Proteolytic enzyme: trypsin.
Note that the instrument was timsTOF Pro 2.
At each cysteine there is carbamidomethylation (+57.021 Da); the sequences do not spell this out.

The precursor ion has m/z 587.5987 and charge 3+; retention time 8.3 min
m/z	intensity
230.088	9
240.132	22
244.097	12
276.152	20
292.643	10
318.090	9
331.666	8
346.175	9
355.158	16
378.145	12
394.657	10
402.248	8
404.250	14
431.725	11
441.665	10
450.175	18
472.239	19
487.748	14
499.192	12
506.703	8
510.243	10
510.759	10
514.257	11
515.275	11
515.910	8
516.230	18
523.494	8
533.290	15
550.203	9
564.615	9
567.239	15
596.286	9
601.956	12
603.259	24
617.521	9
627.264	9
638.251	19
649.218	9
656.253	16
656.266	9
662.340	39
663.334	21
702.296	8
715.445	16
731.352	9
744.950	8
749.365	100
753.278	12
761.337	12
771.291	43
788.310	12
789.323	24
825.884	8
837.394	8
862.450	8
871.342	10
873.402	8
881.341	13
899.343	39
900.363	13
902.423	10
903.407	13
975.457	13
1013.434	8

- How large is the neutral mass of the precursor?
  Subtract 1.00728 from the m/z and multiply the result by 3: 1759.774 Da.

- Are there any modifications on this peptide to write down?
  Yes, it bears deamidation on N2.

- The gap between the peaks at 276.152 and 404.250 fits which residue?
  Gap of 128.098 observed, consistent with residue mass 128.095 for lysine (K).

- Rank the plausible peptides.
  SN(+0.98)GHTSADQLSEEKEK
ID confidence: very likely

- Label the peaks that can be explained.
  y2: 276.152
y3: 404.250
y4: 533.290
y5: 662.340
y5^2: 331.666
y6: 749.365
y7: 862.450
y7^2: 431.725
y15^2: 837.394
b7: 656.266
b8: 771.291
b9: 899.343
b9^2: 450.175
y4-18: 515.275
y6-18: 731.352
b7-18: 638.251
b8-18: 753.278
b9-18: 881.341
b9-17^2: 441.665
internal EEKE: 516.230

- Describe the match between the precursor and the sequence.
  Referenced to the computed m/z of 587.6026, the error is -6.7 ppm.